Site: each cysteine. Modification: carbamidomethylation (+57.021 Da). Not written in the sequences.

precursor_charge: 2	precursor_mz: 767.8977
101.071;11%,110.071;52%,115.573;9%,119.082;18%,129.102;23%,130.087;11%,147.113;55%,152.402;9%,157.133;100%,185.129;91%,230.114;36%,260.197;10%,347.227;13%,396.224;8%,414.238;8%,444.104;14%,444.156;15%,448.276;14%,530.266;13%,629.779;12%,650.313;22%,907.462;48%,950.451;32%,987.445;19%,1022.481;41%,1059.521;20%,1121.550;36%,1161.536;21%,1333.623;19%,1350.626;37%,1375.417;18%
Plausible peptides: {"ALTQVDVSNHTSLK with a sodium ion in place of a proton (+21.982 Da); the site is not settled": "90%"}
Protein: Small ribosomal subunit protein uS9 (rpsI, A0A0B7GPX1) | Measured neutral mass: 1533.781 Da
Peak assignments: 101.071 -> immonium Q, 110.071 -> immonium H, 129.102 -> y1-H2O, 130.087 -> y1-NH3, 147.113 -> y1, 157.133 -> a2, 185.129 -> b2, 230.114 -> internal TQ, 260.197 -> y2, 347.227 -> y3, 396.224 -> b4-H2O, 414.238 -> b4, 448.276 -> y4, 629.779 -> b12-NH3²⁺, 650.313 -> b6, 950.451 -> b9, 1022.481 -> y9, 1121.550 -> y10, 1333.623 -> y12-NH3

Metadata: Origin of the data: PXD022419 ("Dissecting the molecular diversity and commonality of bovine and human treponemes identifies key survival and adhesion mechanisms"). Experimental condition: material: cell pellet. Digestion of the proteins employed trypsin. The mass spectrometer used for acquisition was Q Exactive.